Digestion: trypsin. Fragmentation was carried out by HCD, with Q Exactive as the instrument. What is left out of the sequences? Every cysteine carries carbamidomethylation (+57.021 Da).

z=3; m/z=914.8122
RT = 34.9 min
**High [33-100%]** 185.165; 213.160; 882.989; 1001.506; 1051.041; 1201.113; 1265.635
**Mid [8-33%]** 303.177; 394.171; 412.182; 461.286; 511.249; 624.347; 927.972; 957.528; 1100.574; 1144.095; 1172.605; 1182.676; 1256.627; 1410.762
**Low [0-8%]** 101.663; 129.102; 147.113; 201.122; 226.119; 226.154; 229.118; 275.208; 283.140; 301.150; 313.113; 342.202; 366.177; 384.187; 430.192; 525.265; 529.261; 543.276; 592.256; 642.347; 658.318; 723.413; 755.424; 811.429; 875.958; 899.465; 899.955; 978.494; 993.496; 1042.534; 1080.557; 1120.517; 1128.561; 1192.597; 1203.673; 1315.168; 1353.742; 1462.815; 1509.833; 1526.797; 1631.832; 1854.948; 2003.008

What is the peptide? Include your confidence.
LVEGGSVVFGCQVGGNPKPHVYWKK
Posterior probability: 99%

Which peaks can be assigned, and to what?
147.113 y1, 275.208 y2, 461.286 y3, 624.347 y4, 723.413 y5, 957.528 y7, 1182.676 y9, 1353.742 y11, 1410.762 y12, 1509.833 y13, 755.424 y13^2, 899.465 y15^2, 1854.948 y16, 927.972 y16^2, 1001.506 y17^2, 1051.041 y18^2, 1100.574 y19^2, 1144.095 y20^2, 1172.605 y21^2, 1201.113 y22^2, 1265.635 y23^2, 1315.168 y24^2, 213.160 b2, 342.202 b3, 543.276 b6, 642.347 b7, 129.102 y1-H2O, 1042.534 y18-NH3^2, 1192.597 y22-NH3^2, 1256.627 y23-H2O^2, 525.265 b6-H2O, 185.165 a2, 201.122 int VE-CO, 226.154 int PK, 229.118 int VE, 301.150 int GGSV, 811.429 int PHVYWK